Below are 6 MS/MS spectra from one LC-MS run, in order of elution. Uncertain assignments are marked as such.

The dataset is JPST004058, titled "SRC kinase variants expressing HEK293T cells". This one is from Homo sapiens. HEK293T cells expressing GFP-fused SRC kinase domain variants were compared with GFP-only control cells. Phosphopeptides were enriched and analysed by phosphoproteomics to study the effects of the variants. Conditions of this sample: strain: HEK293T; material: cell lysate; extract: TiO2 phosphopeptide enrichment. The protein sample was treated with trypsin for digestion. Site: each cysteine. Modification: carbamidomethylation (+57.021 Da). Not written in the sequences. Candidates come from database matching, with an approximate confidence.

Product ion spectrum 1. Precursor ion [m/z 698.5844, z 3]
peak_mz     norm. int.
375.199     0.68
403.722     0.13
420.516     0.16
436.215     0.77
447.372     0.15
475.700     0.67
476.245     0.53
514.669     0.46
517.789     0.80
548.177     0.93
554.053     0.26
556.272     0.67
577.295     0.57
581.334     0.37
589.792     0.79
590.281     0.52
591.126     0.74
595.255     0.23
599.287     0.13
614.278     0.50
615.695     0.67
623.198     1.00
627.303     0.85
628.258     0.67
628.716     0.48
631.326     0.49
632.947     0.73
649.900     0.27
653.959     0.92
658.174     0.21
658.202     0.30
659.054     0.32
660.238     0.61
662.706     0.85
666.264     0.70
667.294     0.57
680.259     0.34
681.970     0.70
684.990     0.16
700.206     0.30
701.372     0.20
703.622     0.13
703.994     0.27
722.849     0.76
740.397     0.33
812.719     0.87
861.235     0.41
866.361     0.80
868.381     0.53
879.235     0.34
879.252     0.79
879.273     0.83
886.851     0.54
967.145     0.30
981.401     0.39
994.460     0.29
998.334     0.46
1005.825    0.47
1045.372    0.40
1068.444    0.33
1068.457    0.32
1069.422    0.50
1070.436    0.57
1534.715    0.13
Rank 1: KS[Phospho]S[Phospho]ADTEFSDECTTAER
Probability: 0.60
Other contenders: KS[Phospho]SADT[Phospho]EFSDECTTAER (confidence 0.10); KSS[Phospho]ADT[Phospho]EFSDECTTAER (confidence 0.10); anything else (confidence 0.20)
Peak labels, assuming the first: y3+ (375.199), y4+ (476.245), b9-H2O++ (548.177), y5+ (577.295), b7-H2O+ (861.235), y7+ (866.361), b7+ (879.252), y8+ (981.401), y9+ (1068.444)

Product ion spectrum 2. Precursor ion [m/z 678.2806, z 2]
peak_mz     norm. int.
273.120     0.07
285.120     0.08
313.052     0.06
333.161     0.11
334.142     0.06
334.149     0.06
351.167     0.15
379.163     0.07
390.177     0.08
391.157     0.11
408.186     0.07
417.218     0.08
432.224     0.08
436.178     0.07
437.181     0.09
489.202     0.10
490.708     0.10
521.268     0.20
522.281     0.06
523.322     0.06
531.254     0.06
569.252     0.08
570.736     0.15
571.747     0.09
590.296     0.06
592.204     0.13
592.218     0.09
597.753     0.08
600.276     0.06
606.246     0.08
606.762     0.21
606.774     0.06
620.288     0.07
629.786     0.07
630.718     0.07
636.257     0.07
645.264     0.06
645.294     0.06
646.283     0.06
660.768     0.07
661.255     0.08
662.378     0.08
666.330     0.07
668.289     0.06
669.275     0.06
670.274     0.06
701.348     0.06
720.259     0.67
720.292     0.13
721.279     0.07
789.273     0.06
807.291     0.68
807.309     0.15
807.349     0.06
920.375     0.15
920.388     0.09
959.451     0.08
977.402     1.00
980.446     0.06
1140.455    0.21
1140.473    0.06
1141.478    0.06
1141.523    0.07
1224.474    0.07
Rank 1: GSAYGLSGADSY[Phospho]K
Probability: 0.99
Other contenders: none close
Modified residues: phosphorylation on Y12
Precursor error: +1.8 ppm
Residues whose order the peaks leave open: G1-S2, G8-A9, D10-K13
Peak labels: a4+ (351.167), b4+ (379.163), a5+ (408.186), b5+ (436.178), y9++ (489.202), b6-H2O+ (531.254), y10++ (570.736), y4+ (592.204), y11++ (606.246), parent-H2O++ (669.275), y6+ (720.259), y7-H2O+ (789.273), y7+ (807.291), y8+ (920.375), y9+ (977.402), y10+ (1140.455)

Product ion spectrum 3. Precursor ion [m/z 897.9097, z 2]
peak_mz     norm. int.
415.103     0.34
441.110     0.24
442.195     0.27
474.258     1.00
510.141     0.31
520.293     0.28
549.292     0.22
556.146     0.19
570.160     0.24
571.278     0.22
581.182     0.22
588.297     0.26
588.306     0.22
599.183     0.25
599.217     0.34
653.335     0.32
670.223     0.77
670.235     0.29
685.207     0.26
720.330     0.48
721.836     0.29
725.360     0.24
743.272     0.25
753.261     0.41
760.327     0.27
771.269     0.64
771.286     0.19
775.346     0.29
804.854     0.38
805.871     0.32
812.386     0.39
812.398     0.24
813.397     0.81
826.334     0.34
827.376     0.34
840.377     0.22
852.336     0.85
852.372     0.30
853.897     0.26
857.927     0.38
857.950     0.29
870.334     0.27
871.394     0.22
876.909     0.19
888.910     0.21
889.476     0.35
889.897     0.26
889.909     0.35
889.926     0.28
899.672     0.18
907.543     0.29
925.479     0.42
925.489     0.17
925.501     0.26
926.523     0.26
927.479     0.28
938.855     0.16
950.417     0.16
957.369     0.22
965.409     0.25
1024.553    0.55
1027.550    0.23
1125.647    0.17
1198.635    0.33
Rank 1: DEDFYSILSLNS[Phospho]RR
Probability: 0.70
Other contenders: DEDFYSILS[Phospho]LNSRR (confidence 0.20); anything else (confidence 0.10)
Peak labels, assuming the first: b5+ (670.235), y6+ (812.386), y13++ (840.377), b7-H2O+ (852.336), parent-H2O++ (888.910), y7+ (925.479), b8-H2O+ (965.409)

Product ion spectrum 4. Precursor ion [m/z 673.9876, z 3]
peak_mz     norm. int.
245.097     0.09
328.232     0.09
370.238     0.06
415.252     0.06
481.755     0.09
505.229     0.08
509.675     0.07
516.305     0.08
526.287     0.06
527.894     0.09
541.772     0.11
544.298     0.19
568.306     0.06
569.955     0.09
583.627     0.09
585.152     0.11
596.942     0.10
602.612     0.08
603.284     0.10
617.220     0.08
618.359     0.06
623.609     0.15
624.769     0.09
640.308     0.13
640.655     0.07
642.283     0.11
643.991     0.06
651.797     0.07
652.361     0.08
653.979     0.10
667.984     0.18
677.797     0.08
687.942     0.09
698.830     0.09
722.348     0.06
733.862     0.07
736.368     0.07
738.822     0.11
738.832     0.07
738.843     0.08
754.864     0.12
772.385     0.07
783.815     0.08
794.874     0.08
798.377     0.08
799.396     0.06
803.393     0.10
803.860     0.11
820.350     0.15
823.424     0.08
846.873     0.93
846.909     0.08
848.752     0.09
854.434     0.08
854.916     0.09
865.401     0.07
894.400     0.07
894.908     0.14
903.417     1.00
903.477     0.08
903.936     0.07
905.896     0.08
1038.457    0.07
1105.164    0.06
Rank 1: TLLSESSSQSSKS[Phospho]PSLSSK
Probability: 0.45
Other contenders: TLLSESSSQSSKSPS[Phospho]LSSK (confidence 0.10); TLLSESSSQSSKSPSLS[Phospho]SK (confidence 0.05); TLLSESSSQSS[Phospho]KSPSLSSK (confidence 0.05); anything else (confidence 0.35)
Peak labels, assuming the first: b4+ (415.252), a5+ (516.305), b5-H2O+ (526.287), b5+ (544.298), y17+++ (602.612), y18+++ (640.308), y12++ (651.797), parent-H2O+++ (667.984), y14++ (738.832), y16++ (846.873), y17-H3PO4++ (854.434), y17-H2O++ (894.400), y17-NH3++ (894.908), y17++ (903.417)

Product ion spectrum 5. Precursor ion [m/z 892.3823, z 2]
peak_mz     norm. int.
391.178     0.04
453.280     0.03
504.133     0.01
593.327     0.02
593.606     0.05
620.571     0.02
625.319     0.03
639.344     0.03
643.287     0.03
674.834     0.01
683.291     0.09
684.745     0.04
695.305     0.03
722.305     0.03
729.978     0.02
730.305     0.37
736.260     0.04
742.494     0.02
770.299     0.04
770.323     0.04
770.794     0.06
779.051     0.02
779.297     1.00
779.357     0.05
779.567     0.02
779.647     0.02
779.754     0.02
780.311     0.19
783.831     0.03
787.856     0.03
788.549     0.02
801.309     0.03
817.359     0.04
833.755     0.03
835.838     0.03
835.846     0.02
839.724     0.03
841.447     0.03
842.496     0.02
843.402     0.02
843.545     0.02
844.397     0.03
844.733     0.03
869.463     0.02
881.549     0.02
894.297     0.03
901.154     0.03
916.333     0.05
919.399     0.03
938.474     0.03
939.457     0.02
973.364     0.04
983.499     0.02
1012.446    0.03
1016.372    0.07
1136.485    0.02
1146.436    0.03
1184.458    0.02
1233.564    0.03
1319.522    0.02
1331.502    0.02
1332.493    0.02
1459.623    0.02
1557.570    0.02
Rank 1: LLPEGEETLES[Phospho]DDEK
Probability: 0.85
Other contenders: LLPEGEET[Phospho]LESDDEK (confidence 0.10)
Modified residues: phosphorylation on S11
Precursor error: +2.9 ppm
Residues whose order the peaks leave open: P3-E4, G5-E6, T8-D12, D13-K15
Peak labels, assuming the first: y3+ (391.178), b6+ (639.344), y13-H3PO4++ (730.305), y13-H2O++ (770.299), y13-NH3++ (770.794), y13++ (779.297), y7-H3PO4+ (817.359), y14++ (835.838), parent-H3PO4++ (843.402), y8+ (1016.372), y11+ (1331.502), y13-H3PO4+ (1459.623), y13+ (1557.570)

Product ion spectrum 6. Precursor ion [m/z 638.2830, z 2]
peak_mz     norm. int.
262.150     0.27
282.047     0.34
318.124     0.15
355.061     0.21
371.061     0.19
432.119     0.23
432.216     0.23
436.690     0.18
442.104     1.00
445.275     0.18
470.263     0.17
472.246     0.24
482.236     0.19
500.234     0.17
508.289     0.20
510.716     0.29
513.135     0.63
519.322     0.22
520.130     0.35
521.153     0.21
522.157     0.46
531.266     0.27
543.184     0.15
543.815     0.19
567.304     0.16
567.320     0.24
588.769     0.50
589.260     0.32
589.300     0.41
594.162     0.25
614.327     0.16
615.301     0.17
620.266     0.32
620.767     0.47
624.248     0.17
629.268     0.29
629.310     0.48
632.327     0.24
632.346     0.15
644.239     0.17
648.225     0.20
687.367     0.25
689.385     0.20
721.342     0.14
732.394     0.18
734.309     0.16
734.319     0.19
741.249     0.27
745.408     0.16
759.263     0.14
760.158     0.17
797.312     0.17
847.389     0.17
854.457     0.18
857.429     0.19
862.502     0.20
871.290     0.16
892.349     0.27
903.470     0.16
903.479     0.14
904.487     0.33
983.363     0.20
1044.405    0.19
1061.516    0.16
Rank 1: EY[Phospho]SALDELQK
Probability: 0.90
Other contenders: none close
Modified residues: phosphorylation on Y2
Precursor error: +6.5 ppm
Residues whose order the peaks leave open: E1-Y2, S3-A4, E7-K10
Peak labels: a3+ (432.119), b3-H2O+ (442.104), b4-H2O+ (513.135), parent-H3PO4++ (589.300), y5-NH3+ (615.301), parent-H2O++ (629.268), y5+ (632.327), b5+ (644.239), b6-H2O+ (741.249), y6+ (745.408), b6+ (759.263), y8+ (903.479), b8-H2O+ (983.363)